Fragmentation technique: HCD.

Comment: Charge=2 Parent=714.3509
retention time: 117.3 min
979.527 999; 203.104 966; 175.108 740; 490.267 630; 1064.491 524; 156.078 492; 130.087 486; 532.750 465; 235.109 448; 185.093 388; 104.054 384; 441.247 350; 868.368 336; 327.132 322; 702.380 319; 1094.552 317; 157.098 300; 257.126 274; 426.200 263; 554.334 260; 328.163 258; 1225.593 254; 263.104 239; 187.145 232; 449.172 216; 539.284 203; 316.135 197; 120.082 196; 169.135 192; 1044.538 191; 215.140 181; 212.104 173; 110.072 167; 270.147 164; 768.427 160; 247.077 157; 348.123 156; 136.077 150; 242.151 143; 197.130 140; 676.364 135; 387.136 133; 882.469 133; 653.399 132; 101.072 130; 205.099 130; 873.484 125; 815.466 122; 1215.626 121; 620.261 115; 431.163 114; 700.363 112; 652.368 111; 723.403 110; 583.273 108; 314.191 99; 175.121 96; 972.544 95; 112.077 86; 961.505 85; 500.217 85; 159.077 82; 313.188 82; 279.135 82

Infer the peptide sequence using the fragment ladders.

The precursor is at m/z 714.3509, its charge is 2+, and its neutral mass is 1426.687 Da.

y series, C-terminal end first, starting from the mass of water plus a proton (19.018):
y1 156.078: +137.060 = H
y2 257.126: +101.048 = T
y3 328.163: +71.037 = A
y4 441.247: +113.084 = L/I
y5 554.334: +113.087 = L/I
y6 653.399: +99.065 = V
y7 768.427: +115.028 = D
y8 882.469: +114.042 = N
y9 979.527: +97.058 = P
y10 1094.552: +115.025 = D
y11 1225.593: +131.041 = M
The last y ion falls 202.10 short of MH+, which corresponds to tentatively T + T

Here is the b series, read from the N-terminus and starting from a proton (1.007):
b2 203.104: +202.097 = possibly A + M, or T + T
b4 449.172: +246.068 = possibly D + M

Combined: (202.097 Da)MDPNDVLLATH. These steps give only the mass of each gap. L is written for L/I.

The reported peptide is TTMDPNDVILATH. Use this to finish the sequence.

202.097 Da is TT, whose residues add up to 202.095.
The peptide's calculated mass is 1426.676 Da.

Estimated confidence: confident
Ion assignments: imm(M) 104.05 | imm(H) 110.07 | y1 156.08 | a2 175.11 | b2-H2O 185.09 | b2 203.10 | internal-PN 212.10 | internal-MD 247.08 | y2 257.13 | b3-H2O 316.14 | internal-DPN 327.13 | y3 328.16 | internal-TMD 348.12 | internal-PNDV 426.20 | b4-H2O 431.16 | y4 441.25 | b4 449.17 | y9++ 490.27 | internal-PNDVI 539.28 | y5 554.33 | internal-PNDVIL 652.37 | y6 653.40 | y7 768.43 | y8 882.47 | y9-H2O 961.51 | y9 979.53 | y10 1094.55 | y11 1225.59